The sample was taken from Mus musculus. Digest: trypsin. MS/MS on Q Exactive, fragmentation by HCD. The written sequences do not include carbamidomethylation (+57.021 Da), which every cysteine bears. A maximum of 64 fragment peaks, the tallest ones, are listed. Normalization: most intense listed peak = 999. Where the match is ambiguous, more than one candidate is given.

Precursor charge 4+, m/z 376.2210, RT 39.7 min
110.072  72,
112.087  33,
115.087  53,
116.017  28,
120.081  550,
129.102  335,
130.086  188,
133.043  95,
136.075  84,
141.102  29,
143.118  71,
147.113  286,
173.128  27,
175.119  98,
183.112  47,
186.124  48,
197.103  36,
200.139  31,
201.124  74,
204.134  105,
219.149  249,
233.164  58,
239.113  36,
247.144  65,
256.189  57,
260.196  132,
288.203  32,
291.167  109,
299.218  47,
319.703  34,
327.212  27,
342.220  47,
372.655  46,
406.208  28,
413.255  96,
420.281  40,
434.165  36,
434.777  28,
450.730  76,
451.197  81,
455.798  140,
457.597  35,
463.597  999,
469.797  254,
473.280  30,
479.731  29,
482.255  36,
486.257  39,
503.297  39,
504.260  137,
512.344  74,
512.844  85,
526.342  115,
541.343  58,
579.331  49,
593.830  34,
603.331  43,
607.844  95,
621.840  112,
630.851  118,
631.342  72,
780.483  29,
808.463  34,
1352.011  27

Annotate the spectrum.
112.09 → imm. R-NH3
129.10 → y1-H2O
130.09 → y1-NH3
133.04 → imm. C(cam)
143.12 → a2
147.11 → y1
186.12 → y2-H2O
204.13 → y2
291.17 → y3
299.22 → a3
327.21 → b3
434.17 → y4-NH3
451.20 → y4
463.60 → y13+++
469.80 → b9++
482.26 → y9++
526.34 → b10++
579.33 → y11-H2O++

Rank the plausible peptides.
IGRLVTRAAICSGK (0.99)

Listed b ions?
b3, b9 and b10.